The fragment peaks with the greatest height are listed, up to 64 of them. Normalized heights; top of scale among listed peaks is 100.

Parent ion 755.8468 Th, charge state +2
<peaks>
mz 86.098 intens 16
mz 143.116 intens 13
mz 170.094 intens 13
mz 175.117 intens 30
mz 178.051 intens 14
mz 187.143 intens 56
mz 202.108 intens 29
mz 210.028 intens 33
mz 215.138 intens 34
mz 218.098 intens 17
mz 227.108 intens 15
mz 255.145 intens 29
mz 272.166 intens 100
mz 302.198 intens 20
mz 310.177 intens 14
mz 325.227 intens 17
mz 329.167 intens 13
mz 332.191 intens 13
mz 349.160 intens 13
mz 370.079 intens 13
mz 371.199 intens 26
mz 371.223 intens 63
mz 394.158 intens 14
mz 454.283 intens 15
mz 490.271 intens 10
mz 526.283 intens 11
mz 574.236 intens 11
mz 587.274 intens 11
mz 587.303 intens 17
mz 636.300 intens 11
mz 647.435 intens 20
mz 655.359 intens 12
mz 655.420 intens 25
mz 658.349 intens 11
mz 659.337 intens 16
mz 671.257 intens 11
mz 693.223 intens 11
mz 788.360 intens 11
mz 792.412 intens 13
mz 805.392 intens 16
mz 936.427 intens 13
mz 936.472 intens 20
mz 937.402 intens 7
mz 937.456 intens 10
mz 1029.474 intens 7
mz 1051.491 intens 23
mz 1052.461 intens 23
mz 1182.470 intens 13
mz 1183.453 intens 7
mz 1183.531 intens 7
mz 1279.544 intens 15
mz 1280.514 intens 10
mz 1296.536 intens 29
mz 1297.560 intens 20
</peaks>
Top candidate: TLNMDMFAWEPR
Certainty: almost certain, 99%
Other possibilities: n/a
Formula: C67H99N17O19S2; Mass error: +3.0 ppm; Backbone bonds with an ion: 9 of 11; Precursor neutral mass: 1509.679 Da; Order taken from the database: T1-L2, W9-E10
Peak assignments: 86.098 imm(L/I), 175.117 y1, 187.143 a2, 215.138 b2, 255.145 y2-NH3, 272.166 y2, 329.167 b3, 587.303 y4, 658.349 y5, 788.360 y6-NH3, 805.392 y6, 936.427 y7, 1051.491 y8, 1182.470 y9, 1183.453 y9 isotope, 1279.544 y10-NH3, 1296.536 y10, 1297.560 y10 isotope

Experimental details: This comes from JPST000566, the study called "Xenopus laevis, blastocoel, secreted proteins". Organism: Xenopus laevis. Digestion was done with trypsin.